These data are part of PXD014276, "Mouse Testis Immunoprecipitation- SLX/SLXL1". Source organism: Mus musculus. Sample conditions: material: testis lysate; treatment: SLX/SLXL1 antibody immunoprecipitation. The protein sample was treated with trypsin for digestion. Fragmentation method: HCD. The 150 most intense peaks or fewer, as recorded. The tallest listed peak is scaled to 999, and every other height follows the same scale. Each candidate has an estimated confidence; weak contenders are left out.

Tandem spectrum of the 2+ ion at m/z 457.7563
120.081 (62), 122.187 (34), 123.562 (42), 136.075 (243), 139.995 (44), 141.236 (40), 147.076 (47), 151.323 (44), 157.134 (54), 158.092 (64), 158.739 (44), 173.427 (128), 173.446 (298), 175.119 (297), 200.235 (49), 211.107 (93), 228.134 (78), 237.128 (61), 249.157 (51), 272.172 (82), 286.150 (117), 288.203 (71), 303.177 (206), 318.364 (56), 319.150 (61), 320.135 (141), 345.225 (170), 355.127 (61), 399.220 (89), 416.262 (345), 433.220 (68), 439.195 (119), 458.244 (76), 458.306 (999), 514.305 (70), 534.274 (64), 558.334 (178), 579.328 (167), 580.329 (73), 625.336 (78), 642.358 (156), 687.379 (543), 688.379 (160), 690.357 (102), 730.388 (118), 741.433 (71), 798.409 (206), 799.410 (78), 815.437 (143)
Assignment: VQENVGLR (very strong, 99%)
Modifications: none
Chemical formula: C38H67N13O13
Calculated mass: 913.4981 Da
Precursor error: -0.1 ppm
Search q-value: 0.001
Protein match: Centrosomal protein of 95 kDa (Cep95, Q8BVV7)
Position in protein: 495-502
Taxon: Mus musculus
Observed mass: 913.498 Da
Stretches of unproven order: N4-V5
Matched peaks:
| m/z | ion |
|---|---|
| 175.119 | y1+ |
| 288.203 | y2+ |
| 345.225 | y3+ |
| 558.334 | y5+ |
| 687.379 | y6+ |
| 815.437 | y7+ |
| 228.134 | b2+ |
| 158.092 | y1-NH3+ |
| 798.409 | y7-NH3+ |
| 399.220 | y7-H2O++ |
| 211.107 | b2-NH3+ |
| 688.379 | y6+ 13C |
| 799.410 | y7-NH3+ 13C |